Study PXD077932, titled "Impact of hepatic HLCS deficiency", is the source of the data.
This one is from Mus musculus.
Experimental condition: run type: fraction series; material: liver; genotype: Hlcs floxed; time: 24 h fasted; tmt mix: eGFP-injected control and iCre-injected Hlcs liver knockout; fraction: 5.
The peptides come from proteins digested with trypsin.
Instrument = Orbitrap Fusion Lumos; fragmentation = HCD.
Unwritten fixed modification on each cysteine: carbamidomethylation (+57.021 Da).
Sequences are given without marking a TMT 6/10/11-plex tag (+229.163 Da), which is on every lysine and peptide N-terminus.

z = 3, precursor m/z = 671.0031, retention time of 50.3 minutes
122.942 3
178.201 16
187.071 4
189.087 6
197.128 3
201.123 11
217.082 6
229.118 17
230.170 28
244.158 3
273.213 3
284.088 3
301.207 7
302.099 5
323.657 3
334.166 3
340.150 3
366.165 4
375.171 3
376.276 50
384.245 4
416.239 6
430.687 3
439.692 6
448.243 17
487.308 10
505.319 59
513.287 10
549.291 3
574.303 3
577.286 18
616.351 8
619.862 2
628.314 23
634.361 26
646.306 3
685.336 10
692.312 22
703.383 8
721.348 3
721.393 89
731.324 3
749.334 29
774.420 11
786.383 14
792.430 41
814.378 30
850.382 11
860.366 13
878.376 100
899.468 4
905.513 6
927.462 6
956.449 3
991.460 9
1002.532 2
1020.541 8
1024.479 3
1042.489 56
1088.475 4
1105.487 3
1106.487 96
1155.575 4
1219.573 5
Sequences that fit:
#1 AM[Oxidation]EN[Deamidated]GEIDLASEEK (99%)
Theoretical neutral mass: 2009.9869 Da
Mass error: +0.3 ppm
Cleavages seen: 13 of 13
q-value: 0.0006
Source protein: Oxysterol-binding protein-related protein 1 (Osbpl1a, Q91XL9)
Residues: 880-893
Precursor neutral mass: 2009.987 Da
Order not fixed by the main ion series: none
Annotated peaks: 376.276: y1, 505.319: y2, 634.361: y3, 721.393: y4, 792.430: y5, 905.513: y6, 1020.541: y7, 301.207: b1, 448.243: b2, 577.286: b3, 692.312: b4, 749.334: b5, 878.376: b6, 991.460: b7, 1106.487: b8, 1219.573: b9, 487.308: y2-H2O, 244.158: y2-H2O^2+, 616.351: y3-H2O, 703.383: y4-H2O, 774.420: y5-H2O, 1002.532: y7-H2O, 384.245: b2-CH4SO, 513.287: b3-CH4SO, 628.314: b4-CH4SO, 685.336: b5-CH4SO, 731.324: b5-H2O, 814.378: b6-CH4SO, 860.366: b6-H2O, 927.462: b7-CH4SO, 1042.489: b8-CH4SO, 1088.475: b8-H2O, 1155.575: b9-CH4SO, 273.213: a1, 549.291: a3, 850.382: a6, 187.071: internal GE, 189.087: internal SE-CO, 201.123: internal ID-CO, 217.082: internal SE, 229.118: internal ID, 284.088: internal EN[Deamidated]G-H2O, 302.099: internal EN[Deamidated]G, 230.170: tag ion